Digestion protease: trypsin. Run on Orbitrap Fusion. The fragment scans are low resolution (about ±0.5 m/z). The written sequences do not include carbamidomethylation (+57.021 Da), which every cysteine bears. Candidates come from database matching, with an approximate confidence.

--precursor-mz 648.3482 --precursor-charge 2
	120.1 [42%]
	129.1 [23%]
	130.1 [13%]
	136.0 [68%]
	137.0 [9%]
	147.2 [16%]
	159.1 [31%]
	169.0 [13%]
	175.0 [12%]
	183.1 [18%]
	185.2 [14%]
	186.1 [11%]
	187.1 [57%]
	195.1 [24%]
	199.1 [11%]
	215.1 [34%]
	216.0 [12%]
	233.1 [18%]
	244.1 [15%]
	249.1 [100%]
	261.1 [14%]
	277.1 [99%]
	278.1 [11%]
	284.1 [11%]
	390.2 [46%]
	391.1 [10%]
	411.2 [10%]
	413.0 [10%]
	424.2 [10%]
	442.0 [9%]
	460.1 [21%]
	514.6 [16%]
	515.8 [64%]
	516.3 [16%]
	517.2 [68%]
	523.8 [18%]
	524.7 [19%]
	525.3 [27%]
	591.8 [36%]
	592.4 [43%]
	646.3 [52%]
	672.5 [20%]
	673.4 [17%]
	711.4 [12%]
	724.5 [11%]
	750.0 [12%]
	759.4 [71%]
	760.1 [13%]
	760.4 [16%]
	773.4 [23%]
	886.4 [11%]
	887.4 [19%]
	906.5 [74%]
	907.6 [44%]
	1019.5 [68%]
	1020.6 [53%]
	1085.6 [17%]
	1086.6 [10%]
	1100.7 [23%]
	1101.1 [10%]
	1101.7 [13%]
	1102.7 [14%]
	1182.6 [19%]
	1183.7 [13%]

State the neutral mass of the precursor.
1294.682 Da; that is (m/z − 1.00728) times 2.

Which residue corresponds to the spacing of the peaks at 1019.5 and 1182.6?
The residue mass of tyrosine (Y) is 163.1, which matches the gap of 163.1.

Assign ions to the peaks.
147.2	y1 +K
460.1	y4 +PSE
517.2	y5 +G
646.3	y6 +E
759.4	y7 +I
906.5	y8 +F
1019.5	y9 +L
1182.6	y10 +Y
591.8	y10^2
277.1	b2 +LY
390.2	b3 +L
129.1	y1-H2O
249.1	a2
120.1	immonium F
136.0	immonium Y
391.1	b3 iso1
907.6	y8 iso1
1183.7	y10 iso1

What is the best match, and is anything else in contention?
LYLFIEGPSEK (0.99)

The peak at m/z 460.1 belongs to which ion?
At m/z 460.1 the ion is y4, which denotes the last 4 residues (PSEK), charge 1+.

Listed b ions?
b2 and b3.